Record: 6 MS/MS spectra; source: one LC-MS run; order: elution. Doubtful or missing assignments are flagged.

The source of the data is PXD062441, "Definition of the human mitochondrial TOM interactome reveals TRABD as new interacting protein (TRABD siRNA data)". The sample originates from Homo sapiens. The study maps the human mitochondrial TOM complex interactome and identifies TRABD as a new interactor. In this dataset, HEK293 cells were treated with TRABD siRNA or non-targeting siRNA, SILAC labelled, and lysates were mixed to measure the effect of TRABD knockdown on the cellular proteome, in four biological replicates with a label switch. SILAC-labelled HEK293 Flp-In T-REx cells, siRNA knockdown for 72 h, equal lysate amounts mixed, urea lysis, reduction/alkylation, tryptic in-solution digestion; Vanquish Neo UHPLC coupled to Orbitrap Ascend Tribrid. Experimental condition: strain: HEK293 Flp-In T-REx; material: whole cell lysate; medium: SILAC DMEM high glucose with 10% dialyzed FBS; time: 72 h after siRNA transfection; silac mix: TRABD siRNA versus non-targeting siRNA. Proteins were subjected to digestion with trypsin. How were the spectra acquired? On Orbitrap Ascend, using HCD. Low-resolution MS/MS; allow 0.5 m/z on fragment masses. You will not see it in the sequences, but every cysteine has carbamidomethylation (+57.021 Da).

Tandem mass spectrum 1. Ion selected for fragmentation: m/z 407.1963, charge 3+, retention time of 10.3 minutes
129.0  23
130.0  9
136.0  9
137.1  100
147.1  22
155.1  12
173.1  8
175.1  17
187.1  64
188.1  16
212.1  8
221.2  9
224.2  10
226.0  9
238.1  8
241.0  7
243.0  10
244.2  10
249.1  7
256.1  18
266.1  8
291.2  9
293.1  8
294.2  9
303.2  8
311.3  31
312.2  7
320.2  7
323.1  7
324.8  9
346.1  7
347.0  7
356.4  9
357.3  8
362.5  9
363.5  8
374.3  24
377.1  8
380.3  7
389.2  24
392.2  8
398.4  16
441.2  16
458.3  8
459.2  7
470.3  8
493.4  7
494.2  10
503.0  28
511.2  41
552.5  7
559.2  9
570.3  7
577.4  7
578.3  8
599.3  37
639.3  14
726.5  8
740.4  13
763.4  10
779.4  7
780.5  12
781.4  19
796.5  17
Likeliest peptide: DGDK(+8)PEETQGK(+8) 70%
Assigned peaks:
155.1 → y(1) +K(+8)
212.1 → y(2) +G
441.2 → y(4) +TQ
221.2 → y(4)(2+)
570.3 → y(5) +E
796.5 → y(7) +PE
173.1 → b(2) +DG
779.4 → b(7)
137.1 → y(1)-18
323.1 → y(3)-17

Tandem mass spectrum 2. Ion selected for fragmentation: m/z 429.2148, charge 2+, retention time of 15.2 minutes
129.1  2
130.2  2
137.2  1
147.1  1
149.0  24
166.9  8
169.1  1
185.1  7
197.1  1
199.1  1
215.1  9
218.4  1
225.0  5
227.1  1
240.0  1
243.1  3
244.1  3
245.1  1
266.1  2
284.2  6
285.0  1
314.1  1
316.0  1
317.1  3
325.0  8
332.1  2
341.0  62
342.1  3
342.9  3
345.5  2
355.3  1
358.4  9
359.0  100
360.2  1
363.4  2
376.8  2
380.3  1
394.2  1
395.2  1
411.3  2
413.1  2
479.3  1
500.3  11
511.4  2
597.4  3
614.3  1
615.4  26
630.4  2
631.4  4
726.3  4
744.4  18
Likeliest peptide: LEDSEVR(+10) 99%
Precursor error: -1.8 ppm | From protein: Cell cycle and apoptosis regulator protein 2 (CCAR2, Q8N163) | Organism: Homo sapiens
Assigned peaks:
185.1 → y(1) +R(+10)
284.2 → y(2) +V
500.3 → y(4) +SE
615.4 → y(5) +D
744.4 → y(6) +E
243.1 → b(2) +LE
358.4 → b(3) +D
597.4 → y(5)-18
726.3 → y(6)-18
225.0 → b(2)-18
215.1 → a(2)

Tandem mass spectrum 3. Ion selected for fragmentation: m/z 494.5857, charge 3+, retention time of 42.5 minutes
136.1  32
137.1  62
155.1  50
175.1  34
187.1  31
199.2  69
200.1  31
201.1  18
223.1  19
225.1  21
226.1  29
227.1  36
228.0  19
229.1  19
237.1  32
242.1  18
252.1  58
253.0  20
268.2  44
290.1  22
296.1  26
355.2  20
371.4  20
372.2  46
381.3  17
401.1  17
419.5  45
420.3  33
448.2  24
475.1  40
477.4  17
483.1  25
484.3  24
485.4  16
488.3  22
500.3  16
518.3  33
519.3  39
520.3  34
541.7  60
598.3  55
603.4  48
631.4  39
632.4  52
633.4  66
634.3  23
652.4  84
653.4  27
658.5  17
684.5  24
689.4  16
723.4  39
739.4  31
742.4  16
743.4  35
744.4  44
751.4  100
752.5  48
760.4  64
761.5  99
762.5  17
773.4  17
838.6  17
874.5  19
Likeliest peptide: NGDLDEVK(+8)DYVAK(+8) 99%
Precursor error: -1.9 ppm | From protein: Myotrophin (MTPN, P58546) | Organism: Homo sapiens
Assigned peaks:
155.1 → y(1) +K(+8)
226.1 → y(2) +A
488.3 → y(4) +YV
603.4 → y(5) +D
739.4 → y(6) +K(+8)
838.6 → y(7) +V
541.7 → y(9)(2+) +DE
598.3 → y(10)(2+) +L
684.5 → y(12)(2+) +GD
743.4 → b(7)
372.2 → b(7)(2+)
137.1 → y(1)-18
136.1 → Imm-Y

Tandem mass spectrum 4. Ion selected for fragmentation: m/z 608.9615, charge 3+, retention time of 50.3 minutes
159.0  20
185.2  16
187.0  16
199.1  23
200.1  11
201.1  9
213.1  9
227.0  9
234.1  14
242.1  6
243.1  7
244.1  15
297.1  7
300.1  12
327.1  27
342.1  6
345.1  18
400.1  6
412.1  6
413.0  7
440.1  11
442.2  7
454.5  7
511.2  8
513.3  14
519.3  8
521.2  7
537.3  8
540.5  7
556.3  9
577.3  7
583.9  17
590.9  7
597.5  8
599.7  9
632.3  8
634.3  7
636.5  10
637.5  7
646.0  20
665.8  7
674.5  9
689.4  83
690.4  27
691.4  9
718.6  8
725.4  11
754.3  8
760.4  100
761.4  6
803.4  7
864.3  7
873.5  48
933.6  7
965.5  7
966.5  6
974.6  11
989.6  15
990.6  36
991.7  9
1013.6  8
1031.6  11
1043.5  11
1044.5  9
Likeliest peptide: NFGTDPEVTDLVHNTR(+10) 80%
Assigned peaks:
185.2 → y(1) +R(+10)
400.1 → y(3) +NT
537.3 → y(4) +H
864.3 → y(7) +DLV
965.5 → y(8) +T
597.5 → y(10)(2+) +EV
646.0 → y(11)(2+) +P
632.3 → b(6)
519.3 → y(4)-18
244.1 → b(2)-18
234.1 → a(2)

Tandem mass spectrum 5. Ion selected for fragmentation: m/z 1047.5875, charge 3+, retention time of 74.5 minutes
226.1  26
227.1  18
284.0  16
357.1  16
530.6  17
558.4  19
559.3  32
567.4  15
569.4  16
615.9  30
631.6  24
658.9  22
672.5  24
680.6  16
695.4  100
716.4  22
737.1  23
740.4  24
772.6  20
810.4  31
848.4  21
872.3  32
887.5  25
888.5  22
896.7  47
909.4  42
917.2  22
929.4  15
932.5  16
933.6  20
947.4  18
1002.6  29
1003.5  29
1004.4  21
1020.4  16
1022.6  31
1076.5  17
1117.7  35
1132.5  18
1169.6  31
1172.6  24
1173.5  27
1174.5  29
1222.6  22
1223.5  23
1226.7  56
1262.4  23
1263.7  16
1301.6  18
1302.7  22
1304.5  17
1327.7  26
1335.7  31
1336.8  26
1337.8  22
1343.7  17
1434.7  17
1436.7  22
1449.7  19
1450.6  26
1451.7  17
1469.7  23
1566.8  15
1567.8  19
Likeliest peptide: IGLVR(+10)PGTALELLEAQAATGFIVDPVSNLR(+10) 99%
Precursor error: -3.2 ppm | From protein: Desmoplakin (DSP, P15924) | Organism: Homo sapiens
Assigned peaks:
695.4 → y(6)
810.4 → y(7) +D
909.4 → y(8) +V
1022.6 → y(9) +I
1169.6 → y(10) +F
1226.7 → y(11) +G
1327.7 → y(12) +T
1469.7 → y(14) +AA
1117.7 → b(11)
559.3 → b(11)(2+)
615.9 → b(12)(2+) +L
672.5 → b(13)(2+) +L
737.1 → b(14)(2+) +E
772.6 → b(15)(2+) +A
872.3 → b(17)(2+) +QA

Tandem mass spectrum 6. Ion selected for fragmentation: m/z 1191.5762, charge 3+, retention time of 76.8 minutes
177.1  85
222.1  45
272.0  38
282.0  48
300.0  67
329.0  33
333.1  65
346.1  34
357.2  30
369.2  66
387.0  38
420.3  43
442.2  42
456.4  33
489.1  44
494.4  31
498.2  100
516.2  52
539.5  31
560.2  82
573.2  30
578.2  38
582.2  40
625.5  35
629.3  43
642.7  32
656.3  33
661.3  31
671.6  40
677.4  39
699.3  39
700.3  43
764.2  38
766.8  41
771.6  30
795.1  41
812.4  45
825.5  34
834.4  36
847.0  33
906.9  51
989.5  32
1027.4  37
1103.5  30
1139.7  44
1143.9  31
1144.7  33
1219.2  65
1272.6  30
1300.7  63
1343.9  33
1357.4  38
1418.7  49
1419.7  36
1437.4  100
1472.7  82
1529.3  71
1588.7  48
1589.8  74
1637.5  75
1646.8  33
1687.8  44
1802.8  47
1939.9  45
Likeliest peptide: none found